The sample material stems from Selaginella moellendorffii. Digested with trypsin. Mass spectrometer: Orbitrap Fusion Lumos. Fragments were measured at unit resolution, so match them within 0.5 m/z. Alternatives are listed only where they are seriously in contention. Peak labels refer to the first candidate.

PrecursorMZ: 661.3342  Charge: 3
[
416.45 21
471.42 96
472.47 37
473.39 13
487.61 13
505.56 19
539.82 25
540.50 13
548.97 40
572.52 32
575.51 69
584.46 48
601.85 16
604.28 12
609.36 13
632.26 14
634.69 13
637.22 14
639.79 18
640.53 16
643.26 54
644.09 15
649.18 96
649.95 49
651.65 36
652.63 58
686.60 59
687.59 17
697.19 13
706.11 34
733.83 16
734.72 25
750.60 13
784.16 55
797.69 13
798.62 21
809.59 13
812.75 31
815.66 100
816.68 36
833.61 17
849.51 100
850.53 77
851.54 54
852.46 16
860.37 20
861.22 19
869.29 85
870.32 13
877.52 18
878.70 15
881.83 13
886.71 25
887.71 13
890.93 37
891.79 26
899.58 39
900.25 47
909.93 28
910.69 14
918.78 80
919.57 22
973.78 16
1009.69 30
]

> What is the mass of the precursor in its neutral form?
(m/z − 1.00728) × 3 = 1980.981 Da.

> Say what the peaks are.
* 416.45 = y4+
* 487.61 = y10++
* 505.56 = b10++
* 548.97 = b11++
* 572.52 = y6+
* 584.46 = b12++
* 649.18 = b13++
* 686.60 = y7+
* 687.59 = y7+ isotope
* 706.11 = b14++
* 734.72 = b15++
* 784.16 = b16++
* 809.59 = b8+
* 812.75 = b17++
* 815.66 = y8+
* 816.68 = y8+ isotope
* 869.29 = b18++
* 886.71 = y9+
* 887.71 = y9+ isotope
* 899.58 = y18++
* 918.78 = b19++
* 973.78 = y10+
* 1009.69 = b10+

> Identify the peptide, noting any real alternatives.
#1 AIDAAHTEAESAENGVGLVK | 0.99

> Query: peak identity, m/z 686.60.
Peak m/z 686.60 -> y7+: the last 7 residues (NGVGLVK), charge 1+.